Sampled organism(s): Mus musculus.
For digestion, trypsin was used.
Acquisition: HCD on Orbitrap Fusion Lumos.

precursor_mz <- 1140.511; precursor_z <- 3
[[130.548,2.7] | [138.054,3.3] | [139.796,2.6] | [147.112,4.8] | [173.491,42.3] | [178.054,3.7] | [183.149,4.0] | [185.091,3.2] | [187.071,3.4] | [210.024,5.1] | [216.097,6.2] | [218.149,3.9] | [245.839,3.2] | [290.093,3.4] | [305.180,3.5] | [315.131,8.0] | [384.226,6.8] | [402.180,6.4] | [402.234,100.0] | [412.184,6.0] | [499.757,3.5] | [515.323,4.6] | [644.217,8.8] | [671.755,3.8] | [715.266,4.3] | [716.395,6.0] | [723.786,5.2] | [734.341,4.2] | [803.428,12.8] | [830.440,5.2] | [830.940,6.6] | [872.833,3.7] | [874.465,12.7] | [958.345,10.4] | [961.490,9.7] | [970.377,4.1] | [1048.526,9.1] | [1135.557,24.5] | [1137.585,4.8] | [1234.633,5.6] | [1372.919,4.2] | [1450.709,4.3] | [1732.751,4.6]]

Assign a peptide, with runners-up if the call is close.
ADQPPC[Carbamidomethyl]C[Carbamidomethyl]EGPTATC[Carbamidomethyl]QSPISQVSSSASSNIPSAK, confident, 99%

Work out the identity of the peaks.
| m/z | ion |
|---|---|
| 147.112 | y1 |
| 218.149 | y2 |
| 305.180 | y3 |
| 402.234 | y4 |
| 515.323 | y5 |
| 716.395 | y7 |
| 803.428 | y8 |
| 874.465 | y9 |
| 961.490 | y10 |
| 1048.526 | y11 |
| 1135.557 | y12 |
| 1234.633 | y13 |
| 830.440 | y17^2 |
| 187.071 | b2 |
| 315.131 | b3 |
| 412.184 | b4 |
| 958.345 | b8 |
| 384.226 | y4-H2O |
| 185.091 | internal SP |
| 216.097 | internal QS |
| 644.217 | internal PPC[Carbamidomethyl]C[Carbamidomethyl]E |
| 830.940 | y17^2 isotope |

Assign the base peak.
For m/z 402.234, the assignment is y4: the last 4 residues (PSAK), charge 1+.

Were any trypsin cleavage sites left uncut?
No, none.

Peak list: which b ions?
b2, b3, b4 and b8.